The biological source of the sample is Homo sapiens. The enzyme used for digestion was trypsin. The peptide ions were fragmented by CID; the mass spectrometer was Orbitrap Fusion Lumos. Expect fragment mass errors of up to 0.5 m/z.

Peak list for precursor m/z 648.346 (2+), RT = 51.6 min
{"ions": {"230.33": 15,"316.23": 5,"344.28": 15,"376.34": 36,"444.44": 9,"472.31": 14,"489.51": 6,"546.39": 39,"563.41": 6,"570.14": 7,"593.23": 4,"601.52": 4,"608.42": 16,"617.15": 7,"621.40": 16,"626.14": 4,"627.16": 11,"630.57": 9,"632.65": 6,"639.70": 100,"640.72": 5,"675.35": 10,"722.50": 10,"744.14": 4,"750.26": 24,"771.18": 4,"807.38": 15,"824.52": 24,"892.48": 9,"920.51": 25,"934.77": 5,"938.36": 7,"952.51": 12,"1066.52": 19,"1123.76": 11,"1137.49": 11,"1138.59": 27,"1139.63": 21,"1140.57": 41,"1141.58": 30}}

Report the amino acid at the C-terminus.
Lysine [K].

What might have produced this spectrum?
[+229.1629]-NQC[+45.9877]EGIK[+229.1629] (99%)

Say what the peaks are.
316.23  a1
344.28  b1
376.34  y1
444.44  a2
472.31  b2
489.51  y2
546.39  y3
593.23  a3
621.40  b3
639.70  precursor-H2O^2+
675.35  y4
750.26  b4
807.38  b5
824.52  y5
892.48  a6
920.51  b6
952.51  y6

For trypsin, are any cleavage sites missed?
The peptide contains none.